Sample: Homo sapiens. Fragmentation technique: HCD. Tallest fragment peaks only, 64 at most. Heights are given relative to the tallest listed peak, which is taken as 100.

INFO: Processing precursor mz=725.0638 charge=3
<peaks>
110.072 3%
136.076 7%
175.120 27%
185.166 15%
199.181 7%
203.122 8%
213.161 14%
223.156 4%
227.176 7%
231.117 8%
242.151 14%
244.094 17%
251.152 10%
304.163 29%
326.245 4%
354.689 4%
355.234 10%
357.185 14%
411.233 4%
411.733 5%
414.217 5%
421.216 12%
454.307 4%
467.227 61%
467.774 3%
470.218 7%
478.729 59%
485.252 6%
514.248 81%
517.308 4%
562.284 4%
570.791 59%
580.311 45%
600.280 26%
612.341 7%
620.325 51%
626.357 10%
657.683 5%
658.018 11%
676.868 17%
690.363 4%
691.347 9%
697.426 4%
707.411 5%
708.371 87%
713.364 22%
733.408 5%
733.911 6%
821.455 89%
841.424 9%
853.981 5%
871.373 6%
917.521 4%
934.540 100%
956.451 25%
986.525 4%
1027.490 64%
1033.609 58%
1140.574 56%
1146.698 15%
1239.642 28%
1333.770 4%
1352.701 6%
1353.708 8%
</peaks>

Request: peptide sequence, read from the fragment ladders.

The precursor at m/z 725.0638 with charge 3+ has a neutral mass of 2172.170 Da.

y series, read from the C-terminus, starting from water plus a proton (19.018):
y1 175.120: +156.102 = R
y2 304.163: +129.043 = E
y3 467.227: +163.064 = Y
y4 580.311: +113.084 = L/I
y5 708.371: +128.060 = Q
y6 821.455: +113.084 = L/I
y7 934.540: +113.085 = L/I
y8 1033.609: +99.069 = V
y9 1146.698: +113.089 = L/I
MH+ - last y ion: 1026.48 = a stretch that the mass alone does not identify

b series, N-terminal residue first, counted from a proton (1.007):
b2 251.152: +250.145 = perhaps H + L/I (order unknown)
b3 414.217: +163.065 = Y
b4 485.252: +71.035 = A
b5 600.280: +115.028 = D
b6 713.364: +113.084 = L/I
b7 841.424: +128.060 = Q
b8 956.451: +115.027 = D
b9 1027.490: +71.039 = A
b10 1140.574: +113.084 = L/I
b11 1239.642: +99.068 = V

Result: <gap 250.145>YADLQDALVLLQLYER, incomplete where a mass is shown. Read L as L or I.

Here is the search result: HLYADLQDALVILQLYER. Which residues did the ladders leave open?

HL accounts for the 250.145 gap (calc. 250.143).
Whole peptide: calculated 2172.158 Da, measured 2172.170.

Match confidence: confident
Assignments: imm H (110.07), imm Y (136.08), y1 (175.12), internal LV-CO (185.17), internal IL-CO (199.18), internal LV (213.16), a2 (223.16), internal IL (227.18), internal LQ (242.15), internal QD (244.09), b2 (251.15), y2 (304.16), internal LVI (326.25), y5(2+) (354.69), internal ILQ (355.23), b6(2+) (357.19), y6(2+) (411.23), y6(2+) isotope (411.73), b3 (414.22), b7(2+) (421.22), internal VILQ (454.31), y3 (467.23), y7(2+) (467.77), b8-NH3(2+) (470.22), b8(2+) (478.73), b4 (485.25), b9(2+) (514.25), y8(2+) (517.31), b10(2+) (570.79), y4 (580.31), b5 (600.28), b11(2+) (620.33), b12(2+) (676.87), y5-H2O (690.36), y5-NH3 (691.35), y5 (708.37), b6 (713.36), b13(2+) (733.41), b13(2+) isotope (733.91), y6 (821.46), b7 (841.42), b15(2+) (853.98), y7-NH3 (917.52), y7 (934.54), b8 (956.45), b9 (1027.49), y8 (1033.61), b10 (1140.57), y9 (1146.70), b11 (1239.64)